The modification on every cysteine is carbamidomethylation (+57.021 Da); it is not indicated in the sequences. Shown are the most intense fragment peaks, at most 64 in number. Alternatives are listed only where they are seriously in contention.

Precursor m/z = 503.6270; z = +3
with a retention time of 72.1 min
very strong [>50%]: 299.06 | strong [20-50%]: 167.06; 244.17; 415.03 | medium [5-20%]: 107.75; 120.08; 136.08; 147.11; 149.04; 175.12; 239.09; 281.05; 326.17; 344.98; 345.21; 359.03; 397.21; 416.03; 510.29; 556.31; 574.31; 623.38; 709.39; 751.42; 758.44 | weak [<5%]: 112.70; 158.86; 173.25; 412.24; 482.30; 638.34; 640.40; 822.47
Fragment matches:
244.17 → y2
574.31 → y6
510.29 → b5
623.38 → b6
556.31 → y6-H2O
147.11 → y1
397.21 → int(PVEA)
326.17 → int(PVE)
758.44 → y8
345.21 → y3
822.47 → b8
482.30 → a5
Possible peptides:
1. IPVEALQALASATPK - 0.99
Modifications: none
Formula: C68H117N17O21
Theoretical neutral mass: 1507.8610 Da
Intensity explained: 27%
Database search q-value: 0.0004
Species: Aspergillus brasiliensis
Observed mass: 1507.859 Da

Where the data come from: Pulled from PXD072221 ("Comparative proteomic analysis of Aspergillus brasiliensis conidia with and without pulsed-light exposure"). Biological source: Aspergillus brasiliensis CBS 101740. Sample details: strain: CBS 101740; material: conidia; treatment: pulsed light; dose: 1.24 J/cm2. The digesting enzyme was trypsin. The measurements were made on Q Exactive HF.